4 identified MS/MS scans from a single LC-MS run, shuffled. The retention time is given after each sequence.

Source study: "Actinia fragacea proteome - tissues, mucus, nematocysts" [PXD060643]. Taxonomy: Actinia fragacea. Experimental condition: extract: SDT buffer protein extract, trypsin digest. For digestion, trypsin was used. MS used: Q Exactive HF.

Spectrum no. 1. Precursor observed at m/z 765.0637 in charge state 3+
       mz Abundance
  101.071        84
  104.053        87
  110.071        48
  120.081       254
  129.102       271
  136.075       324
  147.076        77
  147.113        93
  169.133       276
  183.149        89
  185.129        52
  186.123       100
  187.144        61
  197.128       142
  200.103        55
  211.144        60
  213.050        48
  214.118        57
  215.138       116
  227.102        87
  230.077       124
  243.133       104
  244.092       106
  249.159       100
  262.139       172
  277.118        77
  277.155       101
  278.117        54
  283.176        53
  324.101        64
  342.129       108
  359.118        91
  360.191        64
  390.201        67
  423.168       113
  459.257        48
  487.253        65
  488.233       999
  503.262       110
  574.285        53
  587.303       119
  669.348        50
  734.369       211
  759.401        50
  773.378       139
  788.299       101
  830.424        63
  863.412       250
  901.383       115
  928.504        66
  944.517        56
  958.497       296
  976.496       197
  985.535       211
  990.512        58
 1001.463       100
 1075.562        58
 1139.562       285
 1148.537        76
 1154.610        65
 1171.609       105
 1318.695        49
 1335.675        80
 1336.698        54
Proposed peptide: GKPIFESAQPVYLEFVPEDK (prob. 99%)
Fragment ions:
- immonium Q, 101.071
- immonium F, 120.081
- y1-H2O, 129.102
- immonium Y, 136.075
- y1, 147.113
- int(PV-CO), 169.133
- int(PI-CO), 183.149
- b2, 186.123
- int(PV), 197.128
- int(AQ), 200.103
- int(PI), 211.144
- int(LE-CO), 215.138
- int(PE), 227.102
- int(LE), 243.133
- int(YL-CO), 249.159
- y2, 262.139
- int(FE), 277.118
- int(YL), 277.155
- b3, 283.176
- int(PED), 342.129
- int(PVY), 360.191
- int(IFE), 390.201
- int(PIFE), 487.253
- y4, 488.233
- int(PIFES), 574.285
- y5, 587.303
- y6, 734.369
- b7, 759.401
- y7, 863.412
- b9, 958.497
- y8, 976.496
- y9, 1139.562
- b11, 1154.610
- y11, 1335.675
Eluted at 64.5 min

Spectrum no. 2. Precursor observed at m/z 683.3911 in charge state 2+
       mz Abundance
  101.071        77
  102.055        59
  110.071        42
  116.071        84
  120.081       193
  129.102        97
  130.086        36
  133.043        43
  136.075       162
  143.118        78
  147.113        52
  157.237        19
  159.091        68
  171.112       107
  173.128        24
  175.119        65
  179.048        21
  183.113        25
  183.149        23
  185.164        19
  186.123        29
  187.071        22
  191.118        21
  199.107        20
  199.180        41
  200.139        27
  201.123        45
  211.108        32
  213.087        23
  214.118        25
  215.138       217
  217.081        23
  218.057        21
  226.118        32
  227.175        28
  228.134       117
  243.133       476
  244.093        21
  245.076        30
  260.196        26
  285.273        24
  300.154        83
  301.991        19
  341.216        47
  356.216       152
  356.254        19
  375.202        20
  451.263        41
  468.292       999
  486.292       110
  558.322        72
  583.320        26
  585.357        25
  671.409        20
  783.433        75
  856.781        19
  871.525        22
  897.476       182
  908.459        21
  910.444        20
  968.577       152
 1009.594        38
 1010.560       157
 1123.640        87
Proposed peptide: IEILNVTDPPVR (prob. 99%)
Fragment ions:
- immonium E, 102.055
- int(VT-CO), 173.128
- y1, 175.119
- int(VT-H2O), 183.113
- int(NV-CO), 186.123
- int(IL-CO), 199.180
- int(LN-CO), 200.139
- int(VT), 201.123
- int(DP), 213.087
- int(NV), 214.118
- a2, 215.138
- int(TD), 217.081
- int(IL), 227.175
- int(LN), 228.134
- b2, 243.133
- int(ILN), 341.216
- b3, 356.216
- y4-NH3, 451.263
- y4, 468.292
- y5, 583.320
- y7, 783.433
- y8, 897.476
- y9, 1010.560
- y10, 1123.640
Eluted at 54.1 min

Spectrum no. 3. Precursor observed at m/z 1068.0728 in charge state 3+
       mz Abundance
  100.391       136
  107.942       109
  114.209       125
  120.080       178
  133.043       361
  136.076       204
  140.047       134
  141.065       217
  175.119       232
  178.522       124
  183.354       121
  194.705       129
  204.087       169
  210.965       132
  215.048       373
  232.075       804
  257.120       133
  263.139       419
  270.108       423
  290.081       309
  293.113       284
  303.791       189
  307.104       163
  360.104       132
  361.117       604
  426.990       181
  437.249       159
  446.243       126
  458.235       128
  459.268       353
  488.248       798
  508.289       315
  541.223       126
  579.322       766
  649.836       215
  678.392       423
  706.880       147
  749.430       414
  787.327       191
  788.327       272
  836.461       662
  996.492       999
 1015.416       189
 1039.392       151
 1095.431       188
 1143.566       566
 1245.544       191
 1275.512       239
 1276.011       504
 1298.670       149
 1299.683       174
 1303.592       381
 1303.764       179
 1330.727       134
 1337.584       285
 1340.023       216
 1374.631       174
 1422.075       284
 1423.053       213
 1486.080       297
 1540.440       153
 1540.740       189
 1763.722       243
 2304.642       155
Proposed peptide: AC[+57.0215]EYESC[+57.0215]LC[+57.0215]HEGGDC[+57.0215]AC[+57.0215]FC[+57.0215]SAVAAYVR (prob. 90%)
Fragment ions:
- immonium F, 120.080
- immonium C(cam), 133.043
- immonium Y, 136.076
- y1, 175.119
- b2, 232.075
- int(YV), 263.139
- int(C[+57.0215]E), 290.081
- int(EY), 293.113
- b3, 361.117
- y3, 437.249
- y4, 508.289
- y5, 579.322
- y6, 678.392
- y7, 749.430
- y8, 836.461
- y9, 996.492
- y18(2+), 1015.416
- y19(2+), 1095.431
- y10, 1143.566
- y22(2+), 1275.512
- y22(2+) 13C, 1276.011
- y11, 1303.592
- y23(2+), 1340.023
- y12, 1374.631
- y25(2+), 1486.080
- y16, 1763.722
Eluted at 59.4 min

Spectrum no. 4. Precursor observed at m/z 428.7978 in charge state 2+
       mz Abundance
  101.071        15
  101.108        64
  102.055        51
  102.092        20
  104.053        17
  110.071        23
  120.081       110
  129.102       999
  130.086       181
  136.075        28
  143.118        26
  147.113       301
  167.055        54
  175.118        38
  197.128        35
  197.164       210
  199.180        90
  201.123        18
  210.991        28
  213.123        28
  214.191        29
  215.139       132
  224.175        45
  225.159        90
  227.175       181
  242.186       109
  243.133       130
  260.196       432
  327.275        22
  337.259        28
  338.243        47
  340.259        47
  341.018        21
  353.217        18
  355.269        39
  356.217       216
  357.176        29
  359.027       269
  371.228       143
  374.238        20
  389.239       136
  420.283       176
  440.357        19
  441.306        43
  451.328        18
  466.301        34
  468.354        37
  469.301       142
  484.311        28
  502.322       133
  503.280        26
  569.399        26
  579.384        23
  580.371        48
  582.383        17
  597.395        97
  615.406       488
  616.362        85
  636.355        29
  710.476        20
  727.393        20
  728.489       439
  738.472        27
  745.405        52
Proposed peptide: KLLIELK (prob. 98%)
Fragment ions:
- a1, 101.108
- immonium E, 102.055
- y1-H2O, 129.102
- y1-NH3, 130.086
- y1, 147.113
- int(LL-CO), 199.180
- a2, 214.191
- int(IE-CO), 215.139
- b2-H2O, 224.175
- b2-NH3, 225.159
- int(LL), 227.175
- b2, 242.186
- int(IE), 243.133
- y2, 260.196
- a3, 327.275
- b3-H2O, 337.259
- b3-NH3, 338.243
- int(LLI), 340.259
- b3, 355.269
- int(LIE), 356.217
- y3-H2O, 371.228
- y3, 389.239
- precursor-NH3(2+), 420.283
- a4, 440.357
- b4-NH3, 451.328
- b4, 468.354
- int(LLIE), 469.301
- y4-H2O, 484.311
- y4, 502.322
- a5, 569.399
- b5-H2O, 579.384
- b5-NH3, 580.371
- b5, 597.395
- y5, 615.406
- b6, 710.476
- y6, 728.489
Eluted at 32.0 min